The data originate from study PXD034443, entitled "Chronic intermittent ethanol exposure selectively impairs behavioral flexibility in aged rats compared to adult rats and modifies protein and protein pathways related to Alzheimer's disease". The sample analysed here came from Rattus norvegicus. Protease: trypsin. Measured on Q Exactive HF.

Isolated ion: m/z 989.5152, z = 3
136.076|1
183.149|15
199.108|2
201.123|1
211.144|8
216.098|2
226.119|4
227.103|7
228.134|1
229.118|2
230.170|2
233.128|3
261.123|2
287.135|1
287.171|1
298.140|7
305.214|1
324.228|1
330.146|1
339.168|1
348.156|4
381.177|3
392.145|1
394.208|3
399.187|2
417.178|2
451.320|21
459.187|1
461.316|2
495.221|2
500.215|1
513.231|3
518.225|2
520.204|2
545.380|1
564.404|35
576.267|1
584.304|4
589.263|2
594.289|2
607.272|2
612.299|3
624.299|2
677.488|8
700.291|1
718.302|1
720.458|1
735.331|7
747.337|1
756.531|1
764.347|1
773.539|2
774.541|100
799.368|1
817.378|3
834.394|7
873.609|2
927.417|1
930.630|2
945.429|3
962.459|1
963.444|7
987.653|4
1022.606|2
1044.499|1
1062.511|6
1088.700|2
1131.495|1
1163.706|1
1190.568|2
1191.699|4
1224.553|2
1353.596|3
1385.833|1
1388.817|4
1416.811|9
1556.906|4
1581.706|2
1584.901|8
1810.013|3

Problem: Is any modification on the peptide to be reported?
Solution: Yes, the peptide carries a TMTpro tag on K25.

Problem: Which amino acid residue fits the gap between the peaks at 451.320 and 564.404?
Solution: Observed difference: 113.084. Matching residue: leucine or isoleucine (L/I). Residue mass: 113.084.

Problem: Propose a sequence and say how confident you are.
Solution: VEPYSSTAQVQFDEPEATGGVPILK[TMTpro] (confidence 0.99)

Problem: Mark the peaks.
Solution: 774.541 = y4; 564.404 = y2; 451.320 = y1; 183.149 = internal PI-28; 677.488 = y3; 211.144 = internal PI; 963.444 = b9; 227.103 = internal EP; 298.140 = internal PEA; 1062.511 = b10; 987.653 = y7; 348.156 = internal PYS; 513.231 = internal PEATGG; 945.429 = b9-18; 817.378 = b8-18; 233.128 = internal PY-28; 261.123 = internal PY; 199.108 = internal EP-28; 399.187 = internal PEAT; 1088.700 = y8; 930.630 = y6; 1190.568 = b11; 1581.706 = b14; 873.609 = y5; 607.272 = internal PYSSTA; 229.118 = b2; 216.098 = internal TGG; 520.204 = internal QFDE; 305.214 = tag ion; 324.228 = internal PIL; 1044.499 = b10-18; 764.347 = b7; 1385.833 = y11; 330.146 = internal PYS-18; 201.123 = a2; 756.531 = y4-18; 576.267 = b5; 136.076 = imm. Y; 392.145 = internal FDE; 228.134 = internal QV; 287.135 = internal ATGG

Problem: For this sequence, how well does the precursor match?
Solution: Since the calculated m/z is 989.5155, the error works out to -0.3 ppm.

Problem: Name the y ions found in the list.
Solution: y1, y2, y3, y4, y5, y6, y7, y8 and y11.